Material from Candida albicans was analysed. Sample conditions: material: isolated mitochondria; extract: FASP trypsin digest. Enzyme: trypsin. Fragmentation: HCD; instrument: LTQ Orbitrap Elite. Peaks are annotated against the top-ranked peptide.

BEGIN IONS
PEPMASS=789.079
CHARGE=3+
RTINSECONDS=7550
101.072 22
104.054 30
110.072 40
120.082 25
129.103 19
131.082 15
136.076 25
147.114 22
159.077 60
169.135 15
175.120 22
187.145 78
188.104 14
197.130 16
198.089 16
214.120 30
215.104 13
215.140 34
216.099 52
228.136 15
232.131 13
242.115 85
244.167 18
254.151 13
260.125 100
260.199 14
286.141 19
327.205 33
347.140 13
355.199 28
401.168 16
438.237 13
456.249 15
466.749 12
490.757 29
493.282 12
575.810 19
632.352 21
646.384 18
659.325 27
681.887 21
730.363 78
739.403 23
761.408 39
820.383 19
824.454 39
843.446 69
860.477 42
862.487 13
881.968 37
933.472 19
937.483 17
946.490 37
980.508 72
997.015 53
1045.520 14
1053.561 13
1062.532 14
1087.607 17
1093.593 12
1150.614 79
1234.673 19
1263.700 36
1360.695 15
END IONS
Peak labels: y1 at 175.120, y6 at 659.325, y7 at 730.363, y8 at 843.446, y9 at 980.508, y9(2+) at 490.757, y10 at 1093.593, y11 at 1150.614, y11(2+) at 575.810, y12 at 1263.700, y12(2+) at 632.352, y13(2+) at 681.887, y14(2+) at 739.403, y16(2+) at 824.454, y17(2+) at 881.968, y18(2+) at 946.490, y19(2+) at 997.015, y20(2+) at 1053.561, b2 at 159.077, b3 at 260.125, y18-H2O(2+) at 937.483, b3-H2O at 242.115, b4-H2O at 355.199, b5-H2O at 456.249, a2 at 131.082, a3 at 232.131, internal TL-CO at 187.145, internal TL-H2O at 197.130, internal DV at 215.104, internal TL at 215.140, internal DGL at 286.141, internal DGLD at 401.168, imm. Q at 101.072, imm. H at 110.072
Shortlist:
  TGTLTEDGLDVLGLHLANNAQGR 99%
Theoretical neutral mass: 2364.2034 Da | Share of listed intensity explained: 67% | Backbone bonds with an ion: 16 of 22 | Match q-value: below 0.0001 | From protein: Cation-transporting ATPase (CAALFM_C202490CA, A0A1D8PGL4) | Protein's organism: Candida albicans